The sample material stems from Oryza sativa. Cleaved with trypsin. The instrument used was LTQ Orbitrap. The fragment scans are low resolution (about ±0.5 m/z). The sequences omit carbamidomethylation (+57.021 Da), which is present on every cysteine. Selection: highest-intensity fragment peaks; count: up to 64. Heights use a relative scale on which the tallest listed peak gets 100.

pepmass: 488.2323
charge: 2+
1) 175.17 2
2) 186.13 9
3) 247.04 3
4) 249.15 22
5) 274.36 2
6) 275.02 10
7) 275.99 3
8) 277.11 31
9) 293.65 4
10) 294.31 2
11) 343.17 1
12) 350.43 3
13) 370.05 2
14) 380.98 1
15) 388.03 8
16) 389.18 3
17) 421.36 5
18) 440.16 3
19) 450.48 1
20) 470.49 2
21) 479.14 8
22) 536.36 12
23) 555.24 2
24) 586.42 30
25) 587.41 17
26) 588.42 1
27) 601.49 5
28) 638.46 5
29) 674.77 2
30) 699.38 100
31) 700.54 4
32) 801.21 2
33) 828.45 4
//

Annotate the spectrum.
y1 = 175.17, y2 = 274.36, y3 = 421.36, y4 = 536.36, y5 = 699.38, y5++ = 350.43, y6 = 828.45, b2 = 277.11, b3 = 440.16, b4 = 555.24, a2 = 249.15, parent-H2O++ = 479.14, y5 13C = 700.54

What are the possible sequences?
FEYDFVR [99%]